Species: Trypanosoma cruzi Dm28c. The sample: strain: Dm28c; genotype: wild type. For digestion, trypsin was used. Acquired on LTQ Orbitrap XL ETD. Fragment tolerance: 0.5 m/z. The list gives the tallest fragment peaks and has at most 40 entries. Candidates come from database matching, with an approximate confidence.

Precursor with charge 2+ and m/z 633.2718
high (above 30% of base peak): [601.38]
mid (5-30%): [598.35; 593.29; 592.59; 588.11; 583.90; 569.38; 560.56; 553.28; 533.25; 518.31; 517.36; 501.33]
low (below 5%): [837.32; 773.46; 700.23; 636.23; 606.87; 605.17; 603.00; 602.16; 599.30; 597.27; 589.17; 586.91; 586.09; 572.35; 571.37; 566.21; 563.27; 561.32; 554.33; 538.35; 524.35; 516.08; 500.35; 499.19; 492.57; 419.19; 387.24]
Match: SINNHM(+15.99)SM(+15.99)SGR [good, 90%]
Modified residues: oxidation on M6 and oxidation on M8
Elemental formula: C47H80N18O19S2
Cleavages seen: 4 of 10
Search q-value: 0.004
Precursor neutral mass: 1264.529 Da
Stretches of unproven order: S1-I2, S7-R11
Interpreted peaks: 533.25 is y9++, 553.28 is y5+, 566.21 is b5+, 700.23 is y6+, 837.32 is y7+